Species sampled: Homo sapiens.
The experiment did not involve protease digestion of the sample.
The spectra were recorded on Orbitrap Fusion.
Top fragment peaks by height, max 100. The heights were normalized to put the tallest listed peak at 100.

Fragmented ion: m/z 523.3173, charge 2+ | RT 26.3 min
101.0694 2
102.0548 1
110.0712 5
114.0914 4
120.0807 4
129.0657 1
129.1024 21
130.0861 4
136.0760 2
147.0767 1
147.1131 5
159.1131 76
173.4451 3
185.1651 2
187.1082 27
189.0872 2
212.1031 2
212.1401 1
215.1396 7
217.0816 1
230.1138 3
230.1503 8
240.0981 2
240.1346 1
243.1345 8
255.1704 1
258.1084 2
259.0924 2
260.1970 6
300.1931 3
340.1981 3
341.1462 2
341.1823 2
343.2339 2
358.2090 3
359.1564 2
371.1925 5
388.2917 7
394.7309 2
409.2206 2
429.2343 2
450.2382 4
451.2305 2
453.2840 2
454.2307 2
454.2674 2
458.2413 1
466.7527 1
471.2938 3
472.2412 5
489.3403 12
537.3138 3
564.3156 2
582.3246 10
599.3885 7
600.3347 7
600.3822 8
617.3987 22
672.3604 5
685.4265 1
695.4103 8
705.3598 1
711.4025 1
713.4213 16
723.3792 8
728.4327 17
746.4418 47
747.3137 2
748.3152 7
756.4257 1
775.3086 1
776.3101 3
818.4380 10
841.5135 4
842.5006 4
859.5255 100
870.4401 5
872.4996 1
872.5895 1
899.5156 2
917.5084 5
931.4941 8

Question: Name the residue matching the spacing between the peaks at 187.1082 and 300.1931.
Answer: gap=113.0849; residue=leucine or isoleucine (L/I); residue mass=113.0841

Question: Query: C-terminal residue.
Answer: K, lysine.

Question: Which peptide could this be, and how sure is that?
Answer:
1. SVLEQTKLK | confident

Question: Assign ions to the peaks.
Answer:
y7 859.5255
a2 159.1131
y6 746.4418
b2 187.1082
y5 617.3987
y1-18 129.1024
y6-18 728.4327
y4 489.3403
int LE 243.1345
int TK 230.1503
int LE-28 215.1396
y3 388.2917
y5-18 599.3885
y2 260.1970
int LEQ 371.1925
y1 147.1131
int LEQT 472.2412
y7-18 841.5135
y1-17 130.0861
y7-17 842.5006
b3 300.1931
int QTKL 471.2938
int QTK 358.2090
int QTK-18 340.1981
int QT 230.1138
imm Q 101.0694
int EQT 359.1564
int EQT-18 341.1462
int EQ 258.1084
b8 899.5156
int EQ-18 240.0981
int TKL 343.2339
b4 429.2343
int QT-18 212.1031
imm E 102.0548
int TK-18 212.1401

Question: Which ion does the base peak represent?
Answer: The m/z 859.5255 peak is y7, meaning the last 7 residues (LEQTKLK), charge 1+.

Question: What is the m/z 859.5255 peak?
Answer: The ion y7 accounts for m/z 859.5255: the last 7 residues (LEQTKLK), charge 1+.